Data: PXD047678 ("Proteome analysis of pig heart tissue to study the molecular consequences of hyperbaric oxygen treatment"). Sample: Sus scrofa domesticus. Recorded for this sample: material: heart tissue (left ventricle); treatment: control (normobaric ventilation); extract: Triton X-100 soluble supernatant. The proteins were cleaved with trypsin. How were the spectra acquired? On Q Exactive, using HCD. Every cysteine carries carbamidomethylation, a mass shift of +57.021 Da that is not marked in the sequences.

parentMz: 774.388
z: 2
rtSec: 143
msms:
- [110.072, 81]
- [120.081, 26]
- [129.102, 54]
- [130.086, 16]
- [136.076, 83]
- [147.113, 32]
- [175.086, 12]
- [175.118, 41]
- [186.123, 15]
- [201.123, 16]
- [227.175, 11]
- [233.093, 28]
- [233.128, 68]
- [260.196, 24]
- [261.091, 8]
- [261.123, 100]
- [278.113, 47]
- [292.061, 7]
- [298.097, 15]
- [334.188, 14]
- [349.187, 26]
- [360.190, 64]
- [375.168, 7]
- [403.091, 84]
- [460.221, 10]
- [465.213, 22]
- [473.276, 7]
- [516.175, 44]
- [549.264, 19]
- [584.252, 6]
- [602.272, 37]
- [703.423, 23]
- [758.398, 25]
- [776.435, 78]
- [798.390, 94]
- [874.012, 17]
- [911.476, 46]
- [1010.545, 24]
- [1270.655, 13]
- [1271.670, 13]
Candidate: YNPYVLPVHCTGK (99%)
Modifications: only the fixed ones
Bonds covered: 8 of 12
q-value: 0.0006
Precursor neutral mass: 1546.761 Da
Residues the ladder does not order: Y1-N2, P7-V8, C10-G12
Assignments:
  110.072 imm. H
  129.102 y1-H2O
  130.086 y1-NH3
  136.076 imm. Y
  147.113 y1
  186.123 y2-H2O
  261.091 b2-NH3
  278.113 b2
  334.188 internal PVH
  360.190 internal PYV
  375.168 b3
  465.213 y4
  473.276 internal PYVL
  584.252 y5-H2O
  602.272 y5
  798.390 y7
  911.476 y8
  1010.545 y9
  1270.655 y11
  1271.670 y11 M+1